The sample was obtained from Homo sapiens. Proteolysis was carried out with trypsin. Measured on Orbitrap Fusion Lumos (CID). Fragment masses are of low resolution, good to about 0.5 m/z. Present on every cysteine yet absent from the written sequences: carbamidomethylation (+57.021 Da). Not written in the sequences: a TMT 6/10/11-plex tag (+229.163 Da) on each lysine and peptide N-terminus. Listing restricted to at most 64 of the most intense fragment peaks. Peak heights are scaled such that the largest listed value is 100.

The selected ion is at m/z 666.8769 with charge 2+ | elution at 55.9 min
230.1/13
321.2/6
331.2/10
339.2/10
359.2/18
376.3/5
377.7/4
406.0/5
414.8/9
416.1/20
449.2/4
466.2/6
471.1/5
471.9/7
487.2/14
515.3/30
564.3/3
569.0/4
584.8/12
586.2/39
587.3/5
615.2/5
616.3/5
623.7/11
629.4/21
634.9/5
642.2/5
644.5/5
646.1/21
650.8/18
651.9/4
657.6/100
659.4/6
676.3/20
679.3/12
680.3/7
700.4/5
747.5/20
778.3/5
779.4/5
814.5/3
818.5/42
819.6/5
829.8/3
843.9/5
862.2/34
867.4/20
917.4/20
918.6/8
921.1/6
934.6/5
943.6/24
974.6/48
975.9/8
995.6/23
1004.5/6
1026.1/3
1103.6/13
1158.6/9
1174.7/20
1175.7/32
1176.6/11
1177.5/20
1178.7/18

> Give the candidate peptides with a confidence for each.
EGVAAPLQYR
Confidence: 0.99
Other candidates: none

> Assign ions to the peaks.
y2-NH3 (321.2), a1 (331.2), b1 (359.2), b2 (416.1), y3-NH3 (449.2), y3 (466.2), a3 (487.2), b3 (515.3), b4 (586.2), b4+i (587.3), a5 (629.4), prec-H2O²⁺ (657.6), y5-NH3 (659.4), y5 (676.3), y6 (747.5), y7 (818.5), y7+i (819.6), b7 (867.4), y8 (917.4), y9 (974.6), b8 (995.6), b9 (1158.6)

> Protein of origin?
Osteoclast-associated immunoglobulin-like receptor (OSCAR, Q8IYS5), residues 164 to 173.

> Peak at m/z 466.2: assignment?
m/z 466.2 is identified as y3, representing the last 3 residues (QYR), charge 1+.

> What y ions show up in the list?
y3, y5, y6, y7, y8 and y9.

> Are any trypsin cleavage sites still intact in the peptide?
No, none.